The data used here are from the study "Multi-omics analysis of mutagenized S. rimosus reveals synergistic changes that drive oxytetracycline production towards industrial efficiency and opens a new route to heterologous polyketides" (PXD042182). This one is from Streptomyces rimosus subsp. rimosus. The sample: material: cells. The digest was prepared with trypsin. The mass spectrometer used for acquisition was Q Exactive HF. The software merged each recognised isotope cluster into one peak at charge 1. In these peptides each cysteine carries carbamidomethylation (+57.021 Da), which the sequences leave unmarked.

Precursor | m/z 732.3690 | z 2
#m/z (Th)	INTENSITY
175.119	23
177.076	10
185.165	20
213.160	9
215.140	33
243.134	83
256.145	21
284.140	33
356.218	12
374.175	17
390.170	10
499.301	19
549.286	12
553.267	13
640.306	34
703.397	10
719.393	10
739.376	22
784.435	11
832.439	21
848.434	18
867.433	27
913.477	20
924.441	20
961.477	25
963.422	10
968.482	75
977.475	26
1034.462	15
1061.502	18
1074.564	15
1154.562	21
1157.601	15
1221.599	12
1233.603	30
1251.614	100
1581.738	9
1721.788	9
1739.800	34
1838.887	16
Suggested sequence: LEM(ox)LEEAVQVMR
Match confidence: 65%
Other candidates: LEMLEEAVQVM(ox)R (25%)
The site of the modification is ambiguous.
Neutral mass: 1462.723 Da
Fragment assignments (best match): y(1) = 175.119; a(2) = 215.140; b(2) = 243.134; b(3) = 390.170; y(6) = 703.397; y(7) = 832.439; y(8) = 961.477; y(9) = 1074.564; y(10)-CH4SO = 1157.601; y(10) = 1221.599